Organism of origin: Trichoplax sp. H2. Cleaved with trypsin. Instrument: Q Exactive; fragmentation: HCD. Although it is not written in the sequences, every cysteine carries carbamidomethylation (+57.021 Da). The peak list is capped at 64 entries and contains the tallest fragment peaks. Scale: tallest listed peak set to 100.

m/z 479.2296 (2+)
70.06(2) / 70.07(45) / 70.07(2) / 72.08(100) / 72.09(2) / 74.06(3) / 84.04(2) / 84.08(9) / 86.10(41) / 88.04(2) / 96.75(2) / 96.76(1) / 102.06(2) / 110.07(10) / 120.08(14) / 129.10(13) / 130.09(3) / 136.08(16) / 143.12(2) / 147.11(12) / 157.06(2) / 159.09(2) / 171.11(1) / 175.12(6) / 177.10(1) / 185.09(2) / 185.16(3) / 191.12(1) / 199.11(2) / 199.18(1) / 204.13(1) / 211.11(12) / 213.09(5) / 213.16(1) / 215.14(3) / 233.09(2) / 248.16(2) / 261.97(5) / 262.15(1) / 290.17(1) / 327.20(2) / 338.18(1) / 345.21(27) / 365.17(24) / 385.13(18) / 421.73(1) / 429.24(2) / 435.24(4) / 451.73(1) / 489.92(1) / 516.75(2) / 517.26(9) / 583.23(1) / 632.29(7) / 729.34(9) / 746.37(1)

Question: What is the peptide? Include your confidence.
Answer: [Acetyl]-SVPDGDPTK
Conf.: firm
Could also be: -

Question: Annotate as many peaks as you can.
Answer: y1 (147.11) | y2 (248.16) | y3 (345.21) | y5 (517.26) | y6 (632.29) | y7 (729.34) | y7++ (365.17) | y1-H2O (129.10) | y1-NH3 (130.09) | y3-H2O (327.20) | b2-H2O (211.11) | a1 (102.06) | PT-CO internal (171.11) | PD-CO internal (185.09) | PT internal (199.11) | PD internal (213.09) | PDGD internal (385.13) | PDGDPT internal (583.23) | imm P (70.07) | imm V (72.08) | imm T (74.06) | imm K-NH3 (84.08) | imm D (88.04)

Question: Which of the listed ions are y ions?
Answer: y1, y2, y3, y5, y6 and y7.